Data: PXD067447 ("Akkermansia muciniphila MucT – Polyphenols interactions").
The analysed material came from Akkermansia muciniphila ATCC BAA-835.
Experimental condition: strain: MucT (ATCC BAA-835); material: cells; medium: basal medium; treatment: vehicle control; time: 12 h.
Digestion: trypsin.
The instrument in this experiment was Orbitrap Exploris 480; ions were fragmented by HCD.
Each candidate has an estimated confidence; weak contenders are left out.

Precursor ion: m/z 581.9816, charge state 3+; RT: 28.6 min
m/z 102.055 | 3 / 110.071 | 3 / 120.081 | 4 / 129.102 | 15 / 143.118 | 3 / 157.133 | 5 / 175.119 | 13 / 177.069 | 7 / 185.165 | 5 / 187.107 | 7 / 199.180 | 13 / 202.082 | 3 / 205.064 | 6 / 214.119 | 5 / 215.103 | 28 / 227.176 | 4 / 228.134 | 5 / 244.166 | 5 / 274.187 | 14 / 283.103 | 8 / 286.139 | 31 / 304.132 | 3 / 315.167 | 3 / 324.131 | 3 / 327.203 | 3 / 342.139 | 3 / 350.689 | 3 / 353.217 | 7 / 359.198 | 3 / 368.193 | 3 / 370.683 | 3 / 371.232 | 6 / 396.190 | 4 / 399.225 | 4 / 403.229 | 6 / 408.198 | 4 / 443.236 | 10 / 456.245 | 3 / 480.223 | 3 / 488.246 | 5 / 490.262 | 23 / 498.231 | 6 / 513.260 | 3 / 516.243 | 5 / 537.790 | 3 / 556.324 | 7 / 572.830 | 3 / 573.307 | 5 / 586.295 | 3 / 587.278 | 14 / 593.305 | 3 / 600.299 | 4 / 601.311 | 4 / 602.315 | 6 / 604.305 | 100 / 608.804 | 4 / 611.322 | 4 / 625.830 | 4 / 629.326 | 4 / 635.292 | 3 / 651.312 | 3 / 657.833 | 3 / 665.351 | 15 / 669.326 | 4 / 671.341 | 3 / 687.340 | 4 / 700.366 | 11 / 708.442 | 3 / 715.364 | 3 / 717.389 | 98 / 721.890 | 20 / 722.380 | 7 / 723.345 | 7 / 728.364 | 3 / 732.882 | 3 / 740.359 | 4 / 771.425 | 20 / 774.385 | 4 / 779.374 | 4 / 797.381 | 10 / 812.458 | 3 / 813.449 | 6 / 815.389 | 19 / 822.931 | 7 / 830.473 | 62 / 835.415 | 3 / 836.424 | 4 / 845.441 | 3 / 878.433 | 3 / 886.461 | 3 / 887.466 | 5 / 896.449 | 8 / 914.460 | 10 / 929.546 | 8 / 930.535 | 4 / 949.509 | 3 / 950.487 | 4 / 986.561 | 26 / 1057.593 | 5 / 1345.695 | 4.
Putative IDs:
#1 VDAIGGSSAGVIINSEVR, 99%
Modified residues: none
Calculated monoisotopic mass: 1742.9163 Da
Matched intensity: 65%
Backbone bonds with an ion: 16 of 17
Protein match: ROK family protein (Amuc_0590, B2UPF0)
Residues: 210-227
Precursor neutral mass: 1742.923 Da
Residues whose order the peaks leave open: G6-S7
Assignments:
* 175.119 = y1
* 274.187 = y2
* 403.229 = y3
* 490.262 = y4
* 604.305 = y5
* 717.389 = y6
* 359.198 = y6++
* 830.473 = y7
* 929.546 = y8
* 986.561 = y9
* 1057.593 = y10
* 1345.695 = y14
* 822.931 = y17++
* 215.103 = b2
* 286.139 = b3
* 399.225 = b4
* 456.245 = b5
* 600.299 = b7
* 815.389 = b10
* 914.460 = b11
* 586.295 = y5-H2O
* 587.278 = y5-NH3
* 700.366 = y6-NH3
* 350.689 = y6-NH3++
* 812.458 = y7-H2O
* 813.449 = y7-NH3
* 669.326 = b8-H2O
* 740.359 = b9-H2O
* 797.381 = b10-H2O
* 896.449 = b11-H2O
* 187.107 = a2
* 886.461 = a11
* 199.180 = int(II-CO)
* 202.082 = int(NS)
* 227.176 = int(II)
* 228.134 = int(IN)
* 315.167 = int(INS)
* 102.055 = Imm-E